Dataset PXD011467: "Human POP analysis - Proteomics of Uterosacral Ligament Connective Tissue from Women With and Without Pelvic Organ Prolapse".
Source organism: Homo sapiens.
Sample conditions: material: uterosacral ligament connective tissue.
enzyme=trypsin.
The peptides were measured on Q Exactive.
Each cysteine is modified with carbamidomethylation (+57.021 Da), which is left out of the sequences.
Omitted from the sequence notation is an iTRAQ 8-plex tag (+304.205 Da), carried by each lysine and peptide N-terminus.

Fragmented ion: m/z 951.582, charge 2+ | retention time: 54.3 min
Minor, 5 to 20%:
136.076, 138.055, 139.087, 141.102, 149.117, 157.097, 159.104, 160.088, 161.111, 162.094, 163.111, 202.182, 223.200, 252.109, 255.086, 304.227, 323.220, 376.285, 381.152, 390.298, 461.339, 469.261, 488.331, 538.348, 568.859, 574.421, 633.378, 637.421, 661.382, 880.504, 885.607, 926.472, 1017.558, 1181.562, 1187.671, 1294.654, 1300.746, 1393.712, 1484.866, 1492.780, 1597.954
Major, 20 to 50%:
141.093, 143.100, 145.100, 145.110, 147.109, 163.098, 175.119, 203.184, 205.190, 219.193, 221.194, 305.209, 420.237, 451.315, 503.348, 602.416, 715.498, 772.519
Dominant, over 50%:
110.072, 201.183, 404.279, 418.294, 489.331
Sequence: LAILGIHNEVSK
Assignment confidence: 99%
Bonds covered: 11 of 11; Precursor neutral mass: 1901.149 Da; Residues the ladder does not order: none
Assignments: {"110.07": "imm(H)", "305.21": "tag ion", "381.15": "internal-HNE", "390.30": "a1", "418.29": "b1", "451.32": "y1", "461.34": "a2", "489.33": "b2", "538.35": "y2", "568.86": "b8^2", "574.42": "a3", "602.42": "b3", "633.38": "b9^2", "637.42": "y3", "715.50": "b4", "772.52": "b5", "880.50": "y5", "885.61": "b6", "1017.56": "y6", "1187.67": "y8", "1300.75": "y9", "1484.87": "y11"}